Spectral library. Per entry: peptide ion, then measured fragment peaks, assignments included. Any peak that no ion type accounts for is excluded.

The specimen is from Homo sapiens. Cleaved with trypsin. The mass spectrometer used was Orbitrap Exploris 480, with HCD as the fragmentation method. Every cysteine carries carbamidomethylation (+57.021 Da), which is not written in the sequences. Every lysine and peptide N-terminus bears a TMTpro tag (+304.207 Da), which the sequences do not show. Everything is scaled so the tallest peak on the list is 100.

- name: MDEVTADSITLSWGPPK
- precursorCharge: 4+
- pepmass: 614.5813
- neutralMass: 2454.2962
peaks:
- mz:145.097 intensity:8 ann:internal TA-CO
- mz:155.081 intensity:12 ann:internal GP
- mz:159.092 intensity:37 ann:immonium W
- mz:173.092 intensity:11 ann:internal TA
- mz:173.128 intensity:9 ann:internal VT-CO
- mz:183.113 intensity:6 ann:internal VT-H2O
- mz:187.071 intensity:3 ann:internal AD
- mz:187.144 intensity:10 ann:internal IT-CO
- mz:197.128 intensity:5 ann:internal IT-H2O
- mz:201.123 intensity:8 ann:internal VT
- mz:203.066 intensity:4 ann:internal DS
- mz:215.139 intensity:10 ann:internal IT
- mz:245.077 intensity:4 ann:internal DE
- mz:246.124 intensity:4 ann:internal SW-CO
- mz:256.093 intensity:5 ann:internal ADS-H2O
- mz:274.103 intensity:3 ann:internal ADS
- mz:274.119 intensity:5 ann:internal SW
- mz:274.690 intensity:22 ann:y(2)++
- mz:284.160 intensity:12 ann:internal SIT-H2O
- mz:288.119 intensity:11 ann:internal TAD
- mz:302.171 intensity:7 ann:internal SIT
- mz:305.214 intensity:15 ann:tag ion
- mz:323.216 intensity:47 ann:y(3)++
- mz:375.150 intensity:3 ann:internal TADS
- mz:408.260 intensity:3 ann:a(1)
- mz:417.197 intensity:3 ann:internal DSIT
- mz:436.254 intensity:13 ann:b(1)
- mz:451.320 intensity:46 ann:y(1)
- mz:548.372 intensity:100 ann:y(2)
- mz:551.282 intensity:35 ann:b(2)
- mz:645.425 intensity:44 ann:y(3)
- mz:652.329 intensity:12 ann:a(3)
- mz:680.324 intensity:99 ann:b(3)
- mz:702.447 intensity:41 ann:y(4)
- mz:751.398 intensity:8 ann:a(4)
- mz:779.393 intensity:48 ann:b(4)
- mz:862.429 intensity:13 ann:b(5)-H2O
- mz:880.440 intensity:12 ann:b(5)
- mz:888.526 intensity:4 ann:y(5)
- mz:951.479 intensity:6 ann:b(6)
- mz:975.558 intensity:4 ann:y(6)
- mz:1066.504 intensity:8 ann:b(7)
- mz:1135.526 intensity:11 ann:b(8)-H2O
- mz:1153.536 intensity:7 ann:b(8)
Confidence in the match: high

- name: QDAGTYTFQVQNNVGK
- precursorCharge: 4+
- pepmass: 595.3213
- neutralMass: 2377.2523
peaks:
- mz:120.081 intensity:46 ann:immonium F
- mz:136.076 intensity:73 ann:immonium Y
- mz:200.140 intensity:4 ann:internal QV-CO
- mz:221.129 intensity:8 ann:internal TF-CO
- mz:228.134 intensity:7 ann:internal QV
- mz:229.093 intensity:4 ann:internal NN
- mz:237.123 intensity:7 ann:internal TY-CO
- mz:247.108 intensity:6 ann:internal TY-H2O
- mz:249.123 intensity:5 ann:internal TF
- mz:265.118 intensity:5 ann:internal TY
- mz:276.134 intensity:14 ann:internal FQ
- mz:305.214 intensity:12 ann:tag ion
- mz:377.182 intensity:4 ann:internal TFQ
- mz:433.273 intensity:13 ann:b(1)
- mz:451.320 intensity:19 ann:y(1)
- mz:508.342 intensity:100 ann:y(2)
- mz:548.300 intensity:49 ann:b(2)
- mz:607.410 intensity:13 ann:y(3)
- mz:619.338 intensity:20 ann:b(3)
- mz:676.359 intensity:30 ann:b(4)
- mz:749.412 intensity:6 ann:a(5)
- mz:759.396 intensity:20 ann:b(5)-H2O
- mz:777.406 intensity:27 ann:b(5)
- mz:835.496 intensity:4 ann:y(5)
- mz:922.456 intensity:4 ann:b(6)-H2O
- mz:940.470 intensity:5 ann:b(6)
- mz:1023.507 intensity:10 ann:b(7)-H2O
- mz:1041.516 intensity:4 ann:b(7)
Confidence in the match: high

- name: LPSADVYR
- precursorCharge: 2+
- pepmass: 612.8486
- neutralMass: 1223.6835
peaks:
- mz:112.087 intensity:12 ann:immonium R-NH3
- mz:136.076 intensity:63 ann:immonium Y
- mz:158.092 intensity:19 ann:y(1)-NH3
- mz:175.119 intensity:99 ann:y(1)
- mz:305.214 intensity:51 ann:tag ion
- mz:321.156 intensity:24 ann:y(2)-NH3
- mz:338.182 intensity:15 ann:y(2)
- mz:371.156 intensity:48 ann:internal PSAD
- mz:390.303 intensity:34 ann:a(1)
- mz:418.298 intensity:64 ann:b(1)
- mz:437.250 intensity:100 ann:y(3)
- mz:470.224 intensity:23 ann:internal PSADV
- mz:535.251 intensity:6 ann:y(4)-NH3
- mz:552.276 intensity:7 ann:y(4)
- mz:633.287 intensity:6 ann:internal PSADVY
- mz:788.447 intensity:36 ann:b(5)
- mz:790.373 intensity:18 ann:y(7)-NH3
- mz:807.399 intensity:55 ann:y(7)
Confidence in the match: high